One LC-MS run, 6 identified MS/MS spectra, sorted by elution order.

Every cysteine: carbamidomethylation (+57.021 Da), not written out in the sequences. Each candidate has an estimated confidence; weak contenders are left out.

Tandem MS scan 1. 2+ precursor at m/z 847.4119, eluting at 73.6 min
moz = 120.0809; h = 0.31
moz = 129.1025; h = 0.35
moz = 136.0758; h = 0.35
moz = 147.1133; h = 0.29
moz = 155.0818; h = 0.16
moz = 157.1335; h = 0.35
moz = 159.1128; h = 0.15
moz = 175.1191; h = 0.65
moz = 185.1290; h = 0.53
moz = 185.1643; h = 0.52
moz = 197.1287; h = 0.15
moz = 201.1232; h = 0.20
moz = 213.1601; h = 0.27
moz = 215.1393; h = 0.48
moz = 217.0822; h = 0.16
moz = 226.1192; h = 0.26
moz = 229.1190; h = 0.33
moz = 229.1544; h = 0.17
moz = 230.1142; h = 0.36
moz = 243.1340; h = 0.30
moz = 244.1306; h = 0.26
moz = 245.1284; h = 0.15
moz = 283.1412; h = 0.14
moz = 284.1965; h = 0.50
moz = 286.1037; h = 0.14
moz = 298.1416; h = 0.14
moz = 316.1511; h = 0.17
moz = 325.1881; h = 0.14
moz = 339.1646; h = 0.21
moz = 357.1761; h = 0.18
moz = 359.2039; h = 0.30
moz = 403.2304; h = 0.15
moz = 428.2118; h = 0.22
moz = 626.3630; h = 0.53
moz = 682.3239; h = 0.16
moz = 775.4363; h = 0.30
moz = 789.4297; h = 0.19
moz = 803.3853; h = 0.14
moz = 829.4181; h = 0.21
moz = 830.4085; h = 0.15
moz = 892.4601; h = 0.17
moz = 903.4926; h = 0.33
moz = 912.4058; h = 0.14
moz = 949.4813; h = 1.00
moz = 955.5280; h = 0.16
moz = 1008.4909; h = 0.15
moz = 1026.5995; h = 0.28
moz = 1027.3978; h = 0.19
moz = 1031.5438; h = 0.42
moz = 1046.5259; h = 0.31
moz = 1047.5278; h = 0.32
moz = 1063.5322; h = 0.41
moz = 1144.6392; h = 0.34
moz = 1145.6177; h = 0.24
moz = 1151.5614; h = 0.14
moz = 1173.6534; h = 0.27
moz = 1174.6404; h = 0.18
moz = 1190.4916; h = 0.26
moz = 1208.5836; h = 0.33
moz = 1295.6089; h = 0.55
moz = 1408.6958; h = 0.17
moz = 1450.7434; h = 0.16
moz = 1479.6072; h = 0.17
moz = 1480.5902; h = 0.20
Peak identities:
147.1133	y1 +K
682.3239	y5
949.4813	y8 +PGI
1063.5322	y9 +N
229.1190	b2 +LD
316.1511	b3 +S
129.1025	y1-18
298.1416	b3-18
201.1232	a2
120.0809	imm(F)
Peptide: LDSESVNPGIQMFEK
Posterior probability: 90%
Other possibilities: none close
Mods: none; Chemical formula: C73H116N18O26S; Mass error: +3.8 ppm; Share of listed intensity explained: 19%; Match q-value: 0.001; Protein: Phosphotransferase (GLK1, A0ABP0CT70); Neutral mass: 1692.809 Da

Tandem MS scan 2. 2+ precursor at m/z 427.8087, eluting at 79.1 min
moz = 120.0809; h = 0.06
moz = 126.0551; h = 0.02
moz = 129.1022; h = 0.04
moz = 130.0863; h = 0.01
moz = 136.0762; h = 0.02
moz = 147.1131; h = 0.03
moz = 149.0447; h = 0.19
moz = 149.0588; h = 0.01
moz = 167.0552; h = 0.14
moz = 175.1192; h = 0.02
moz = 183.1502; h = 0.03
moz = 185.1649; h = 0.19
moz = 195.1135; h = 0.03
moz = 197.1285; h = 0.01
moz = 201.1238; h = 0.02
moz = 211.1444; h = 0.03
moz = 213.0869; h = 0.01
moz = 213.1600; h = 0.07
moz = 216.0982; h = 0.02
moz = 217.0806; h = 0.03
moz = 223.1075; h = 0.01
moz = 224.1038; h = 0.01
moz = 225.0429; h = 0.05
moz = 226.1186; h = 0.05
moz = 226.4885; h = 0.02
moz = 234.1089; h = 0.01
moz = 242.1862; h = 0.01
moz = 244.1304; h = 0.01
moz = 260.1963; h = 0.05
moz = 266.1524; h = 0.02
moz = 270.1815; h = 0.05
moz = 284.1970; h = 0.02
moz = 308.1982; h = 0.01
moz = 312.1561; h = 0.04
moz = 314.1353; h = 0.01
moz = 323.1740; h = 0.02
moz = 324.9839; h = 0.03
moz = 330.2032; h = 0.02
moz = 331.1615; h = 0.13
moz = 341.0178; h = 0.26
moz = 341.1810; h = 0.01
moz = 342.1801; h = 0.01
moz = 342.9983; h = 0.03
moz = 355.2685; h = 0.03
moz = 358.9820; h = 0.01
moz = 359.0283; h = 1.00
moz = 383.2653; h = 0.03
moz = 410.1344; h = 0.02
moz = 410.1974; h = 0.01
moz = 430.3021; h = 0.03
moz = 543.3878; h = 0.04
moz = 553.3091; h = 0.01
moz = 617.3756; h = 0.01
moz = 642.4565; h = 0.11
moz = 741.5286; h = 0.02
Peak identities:
147.1131	y1 +K
260.1963	y2 +L
430.3021	y4 +GI
543.3878	y5 +L
642.4565	y6 +V
741.5286	y7 +V
213.1600	b2 +LV
129.1022	y1-18
130.0863	y1-17
242.1862	y2-18
355.2685	y3-18
185.1649	a2
Peptide: LVVLGILK
Posterior probability: 99%
Other possibilities: none close
Mods: none; Chemical formula: C42H79N9O9; Mass error: +3.2 ppm; Share of listed intensity explained: 20%; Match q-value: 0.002; Neutral mass: 853.603 Da

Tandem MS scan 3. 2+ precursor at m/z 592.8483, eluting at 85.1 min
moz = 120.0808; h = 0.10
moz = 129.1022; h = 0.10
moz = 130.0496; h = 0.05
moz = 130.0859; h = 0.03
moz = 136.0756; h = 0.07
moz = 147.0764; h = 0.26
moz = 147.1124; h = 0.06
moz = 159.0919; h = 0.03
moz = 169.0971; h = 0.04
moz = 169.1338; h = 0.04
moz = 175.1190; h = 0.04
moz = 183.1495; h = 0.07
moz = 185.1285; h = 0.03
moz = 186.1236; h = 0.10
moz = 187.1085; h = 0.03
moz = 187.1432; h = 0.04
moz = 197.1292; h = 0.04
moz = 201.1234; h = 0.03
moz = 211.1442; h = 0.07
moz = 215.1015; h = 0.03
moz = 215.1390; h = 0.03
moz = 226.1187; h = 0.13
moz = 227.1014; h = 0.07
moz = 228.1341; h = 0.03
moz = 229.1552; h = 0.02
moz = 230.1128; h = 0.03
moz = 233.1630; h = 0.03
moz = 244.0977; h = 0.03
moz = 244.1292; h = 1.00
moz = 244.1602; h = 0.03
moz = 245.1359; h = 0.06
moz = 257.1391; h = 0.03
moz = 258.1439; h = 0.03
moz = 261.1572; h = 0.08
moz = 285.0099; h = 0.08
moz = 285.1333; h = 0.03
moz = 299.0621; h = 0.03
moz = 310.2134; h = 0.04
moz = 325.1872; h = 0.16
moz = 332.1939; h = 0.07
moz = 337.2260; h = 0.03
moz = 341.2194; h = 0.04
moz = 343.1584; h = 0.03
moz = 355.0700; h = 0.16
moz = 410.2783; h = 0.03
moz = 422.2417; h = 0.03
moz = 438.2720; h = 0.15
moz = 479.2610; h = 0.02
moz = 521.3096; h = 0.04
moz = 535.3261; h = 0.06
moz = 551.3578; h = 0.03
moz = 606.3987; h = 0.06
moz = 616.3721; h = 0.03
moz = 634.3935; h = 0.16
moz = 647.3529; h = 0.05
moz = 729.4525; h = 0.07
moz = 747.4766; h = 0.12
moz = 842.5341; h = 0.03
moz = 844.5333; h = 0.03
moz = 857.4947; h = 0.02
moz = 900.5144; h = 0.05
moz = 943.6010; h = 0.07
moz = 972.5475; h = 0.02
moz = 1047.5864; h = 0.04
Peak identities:
147.1124	y1 +K
616.3721	y5
729.4525	y6 +L
842.5341	y7 +I
215.1015	b2 +VD
343.1584	b3 +Q
129.1022	y1-18
130.0859	y1-17
258.1439	y2-18
187.1085	a2
Peptide: VDQILNLLEK
Posterior probability: 90%
Other possibilities: none close
Mods: none; Chemical formula: C53H93N13O17; Mass error: +0.7 ppm; Share of listed intensity explained: 10%; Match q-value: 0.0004; Protein: GPN-loop GTPase (SEUCBS140593_009879, A0ABP0CYJ7); Neutral mass: 1183.682 Da

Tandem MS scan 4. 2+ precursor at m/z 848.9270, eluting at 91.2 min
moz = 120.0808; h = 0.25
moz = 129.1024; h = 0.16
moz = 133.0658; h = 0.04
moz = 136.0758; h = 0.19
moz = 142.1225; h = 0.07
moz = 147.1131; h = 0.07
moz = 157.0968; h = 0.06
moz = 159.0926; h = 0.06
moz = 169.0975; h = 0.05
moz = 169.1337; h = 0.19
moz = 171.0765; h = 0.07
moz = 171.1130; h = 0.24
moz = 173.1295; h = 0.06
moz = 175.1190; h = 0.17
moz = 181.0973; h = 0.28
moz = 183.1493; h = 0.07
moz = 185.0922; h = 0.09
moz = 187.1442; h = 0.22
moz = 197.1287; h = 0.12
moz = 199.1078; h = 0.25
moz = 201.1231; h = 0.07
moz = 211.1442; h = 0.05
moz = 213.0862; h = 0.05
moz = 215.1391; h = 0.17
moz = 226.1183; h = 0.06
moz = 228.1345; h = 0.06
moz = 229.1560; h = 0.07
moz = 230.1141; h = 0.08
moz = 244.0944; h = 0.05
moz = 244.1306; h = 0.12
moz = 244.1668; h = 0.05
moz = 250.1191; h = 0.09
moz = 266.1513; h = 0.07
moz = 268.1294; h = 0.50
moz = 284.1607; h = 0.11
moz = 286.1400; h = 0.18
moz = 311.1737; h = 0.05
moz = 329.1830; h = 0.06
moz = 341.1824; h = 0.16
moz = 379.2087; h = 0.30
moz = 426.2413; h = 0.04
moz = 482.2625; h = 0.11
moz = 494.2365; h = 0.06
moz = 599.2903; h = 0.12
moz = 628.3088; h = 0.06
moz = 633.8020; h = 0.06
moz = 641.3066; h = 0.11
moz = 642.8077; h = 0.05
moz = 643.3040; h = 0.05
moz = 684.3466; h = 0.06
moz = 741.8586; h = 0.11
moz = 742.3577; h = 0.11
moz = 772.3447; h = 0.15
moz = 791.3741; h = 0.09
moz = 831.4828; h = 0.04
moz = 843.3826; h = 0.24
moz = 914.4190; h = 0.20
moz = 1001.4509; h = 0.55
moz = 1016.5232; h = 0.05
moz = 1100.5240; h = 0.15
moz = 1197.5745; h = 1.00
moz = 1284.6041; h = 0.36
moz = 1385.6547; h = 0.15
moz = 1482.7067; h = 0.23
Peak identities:
175.1190	y1 +R
379.2087	y3 +FG
494.2365	y4 +D
641.3066	y5 +F
772.3447	y6 +M
843.3826	y7 +A
914.4190	y8 +A
1001.4509	y9 +S
1100.5240	y10 +V
1197.5745	y11 +P
599.2903	y11(2+)
1284.6041	y12 +S
642.8077	y12(2+)
1385.6547	y13 +T
1482.7067	y14 +P
741.8586	y14(2+)
215.1391	b2 +IT
633.8020	y12-18(2+)
197.1287	b2-18
482.2625	b5-18
187.1442	a2
157.0968	internal-SP-28
171.1130	internal-TP-28
181.0973	internal-TP-18
185.0922	internal-SP
199.1078	internal-TP
230.1141	internal-SAA
266.1513	internal-SPV-18
268.1294	internal-PTS-18
284.1607	internal-SPV
286.1400	internal-PTS
329.1830	internal-VSAA
120.0808	imm(F)
643.3040	y12(2+) 13C
742.3577	y14(2+) 13C
Peptide: ITPTSPVSAAMFDFGR
Posterior probability: 99%
Other possibilities: none close
Mods: none; Chemical formula: C76H117N19O23S; Mass error: +6.1 ppm; Share of listed intensity explained: 76%; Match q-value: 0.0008; Neutral mass: 1695.839 Da

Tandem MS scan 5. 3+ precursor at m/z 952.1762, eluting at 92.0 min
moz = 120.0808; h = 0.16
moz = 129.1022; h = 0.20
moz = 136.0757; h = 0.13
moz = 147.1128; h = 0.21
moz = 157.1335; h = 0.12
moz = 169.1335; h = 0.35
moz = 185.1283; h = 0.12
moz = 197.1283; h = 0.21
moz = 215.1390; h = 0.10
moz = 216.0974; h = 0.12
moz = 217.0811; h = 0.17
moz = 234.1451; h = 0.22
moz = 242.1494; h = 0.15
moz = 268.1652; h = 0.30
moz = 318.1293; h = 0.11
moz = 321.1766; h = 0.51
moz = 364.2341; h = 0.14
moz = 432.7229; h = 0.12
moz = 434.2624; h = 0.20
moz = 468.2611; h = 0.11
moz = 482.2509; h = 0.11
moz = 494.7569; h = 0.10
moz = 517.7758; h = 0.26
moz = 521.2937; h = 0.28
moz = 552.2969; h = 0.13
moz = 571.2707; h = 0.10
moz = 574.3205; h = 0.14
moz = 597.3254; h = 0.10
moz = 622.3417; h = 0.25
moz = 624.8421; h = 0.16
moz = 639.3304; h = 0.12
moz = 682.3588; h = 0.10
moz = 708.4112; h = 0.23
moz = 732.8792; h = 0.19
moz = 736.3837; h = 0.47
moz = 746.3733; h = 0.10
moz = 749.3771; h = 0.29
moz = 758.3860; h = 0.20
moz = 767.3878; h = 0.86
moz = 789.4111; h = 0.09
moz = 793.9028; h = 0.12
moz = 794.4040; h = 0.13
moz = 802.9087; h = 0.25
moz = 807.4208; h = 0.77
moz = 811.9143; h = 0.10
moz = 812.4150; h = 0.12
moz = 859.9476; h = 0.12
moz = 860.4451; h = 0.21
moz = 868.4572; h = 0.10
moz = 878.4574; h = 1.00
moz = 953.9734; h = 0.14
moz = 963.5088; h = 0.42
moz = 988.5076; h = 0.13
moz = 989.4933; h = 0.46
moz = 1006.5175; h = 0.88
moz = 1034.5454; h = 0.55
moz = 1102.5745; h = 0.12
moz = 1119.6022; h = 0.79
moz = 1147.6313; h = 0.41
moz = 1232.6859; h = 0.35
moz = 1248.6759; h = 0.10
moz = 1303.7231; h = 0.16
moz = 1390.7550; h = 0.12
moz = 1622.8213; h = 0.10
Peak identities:
147.1128	y1 +K
234.1451	y2 +S
321.1766	y3 +S
434.2624	y4 +L
521.2937	y5 +S
622.3417	y6 +T
736.3837	y7 +N
807.4208	y8 +A
878.4574	y9 +A
1006.5175	y10 +Q
1119.6022	y11 +L
1232.6859	y12 +L
1303.7231	y13 +A
1390.7550	y14 +S
364.2341	b3 +ILH
552.2969	b5 +GM
639.3304	b6 +S
767.3878	b7 +Q
432.7229	b8(2+) +P
963.5088	b9 +V
1034.5454	b10 +A
517.7758	b10(2+)
1147.6313	b11 +L
574.3205	b11(2+)
1248.6759	b12 +T
624.8421	b12(2+)
682.3588	b13(2+) +D
732.8792	b14(2+) +T
1622.8213	b16 +SA
811.9143	b16(2+)
868.4572	b17(2+) +L
129.1022	y1-18
789.4111	y8-18
860.4451	y9-18
988.5076	y10-18
989.4933	y10-17
494.7569	y10-18(2+)
1102.5745	y11-17
749.3771	b7-18
802.9087	b16-18(2+)
859.9476	b17-17(2+)
157.1335	internal-AL-28
169.1335	internal-PV-28
185.1283	internal-AL
197.1283	internal-PV
215.1390	internal-LT
216.0974	internal-SQ
217.0811	internal-TD
242.1494	internal-LQ
268.1652	internal-PVA
318.1293	internal-TDT
597.3254	internal-PVALTD
812.4150	b16(2+) 13C
Peptide: ILHGMSQPVALTDTSALLQAANTSLSSK
Posterior probability: 99%
Other possibilities: none close
Mods: none; Chemical formula: C122H208N34O42S; Mass error: +5.7 ppm; Share of listed intensity explained: 90%; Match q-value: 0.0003; Protein: T-complex protein 1 subunit delta (CCT4, A0ABP0BR69); Neutral mass: 2853.507 Da

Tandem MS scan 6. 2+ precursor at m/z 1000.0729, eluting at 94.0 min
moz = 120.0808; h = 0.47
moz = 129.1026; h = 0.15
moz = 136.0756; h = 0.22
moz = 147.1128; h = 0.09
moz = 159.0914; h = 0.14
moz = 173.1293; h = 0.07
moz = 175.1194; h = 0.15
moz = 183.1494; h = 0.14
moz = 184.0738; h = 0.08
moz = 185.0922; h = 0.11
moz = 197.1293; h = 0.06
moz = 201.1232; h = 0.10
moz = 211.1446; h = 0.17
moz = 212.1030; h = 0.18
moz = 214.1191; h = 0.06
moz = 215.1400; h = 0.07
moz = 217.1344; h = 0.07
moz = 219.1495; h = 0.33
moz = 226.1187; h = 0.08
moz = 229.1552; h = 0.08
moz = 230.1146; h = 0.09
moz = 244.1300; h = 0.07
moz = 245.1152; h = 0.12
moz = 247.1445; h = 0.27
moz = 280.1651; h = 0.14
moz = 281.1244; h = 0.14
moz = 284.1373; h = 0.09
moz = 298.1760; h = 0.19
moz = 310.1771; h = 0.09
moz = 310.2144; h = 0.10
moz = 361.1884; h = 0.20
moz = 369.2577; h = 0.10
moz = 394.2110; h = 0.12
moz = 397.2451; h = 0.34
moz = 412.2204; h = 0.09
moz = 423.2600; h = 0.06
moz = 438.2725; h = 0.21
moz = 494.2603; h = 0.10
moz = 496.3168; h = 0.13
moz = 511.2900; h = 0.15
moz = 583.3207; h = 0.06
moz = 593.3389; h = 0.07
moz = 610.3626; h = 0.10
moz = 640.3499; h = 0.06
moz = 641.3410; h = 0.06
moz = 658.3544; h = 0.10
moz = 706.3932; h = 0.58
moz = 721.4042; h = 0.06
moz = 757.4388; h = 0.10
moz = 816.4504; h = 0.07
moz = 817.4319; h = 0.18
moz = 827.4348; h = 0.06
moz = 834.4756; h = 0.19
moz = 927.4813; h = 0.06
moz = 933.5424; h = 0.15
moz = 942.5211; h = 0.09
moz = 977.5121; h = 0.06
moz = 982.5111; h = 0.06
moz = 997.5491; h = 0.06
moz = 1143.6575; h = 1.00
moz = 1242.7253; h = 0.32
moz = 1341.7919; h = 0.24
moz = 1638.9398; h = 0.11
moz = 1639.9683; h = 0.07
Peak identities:
147.1128	y1 +K
310.1771	y2 +Y
423.2600	y3 +I
706.3932	y5 +PW
1143.6575	y9
1242.7253	y10 +V
1341.7919	y11 +V
247.1445	b2 +FV
361.1884	b3 +N
658.3544	b6 +PSL
129.1026	y1-18
817.4319	y6-17
640.3499	b6-18
219.1495	a2
173.1293	internal-SL-28
183.1494	internal-PL-28
185.0922	internal-PS
197.1293	internal-VP
201.1232	internal-SL
211.1446	internal-PL
212.1030	internal-NP
214.1191	internal-VN
226.1187	internal-QP
280.1651	internal-PSL-18
284.1373	internal-PW
298.1760	internal-PSL
310.2144	internal-VPL
397.2451	internal-PSLV
412.2204	internal-NPSL
438.2725	internal-PLVQ
496.3168	internal-PSLVV
721.4042	internal-PLVQPW
120.0808	imm(F)
136.0756	imm(Y)
159.0914	imm(W)
Peptide: FVNPSLVVPLVQPWIYK
Posterior probability: 99%
Other possibilities: none close
Mods: none; Chemical formula: C100H151N21O22; Mass error: -1.5 ppm; Share of listed intensity explained: 72%; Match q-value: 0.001; Neutral mass: 1998.131 Da

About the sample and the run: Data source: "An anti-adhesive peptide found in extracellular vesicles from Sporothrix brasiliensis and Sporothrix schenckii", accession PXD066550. This sample is of Sporothrix sp. origin. Extracellular vesicles were isolated from two sporotrichosis agents, Sporothrix brasiliensis and Sporothrix schenckii, grown on solid medium, and their protein cargo was characterised by label-free proteomics to find shared and species-specific components. Three biological replicates per species were run, mostly in technical duplicate. Proteolysis was carried out with trypsin. Instrument = Orbitrap Exploris 480; fragmentation = HCD.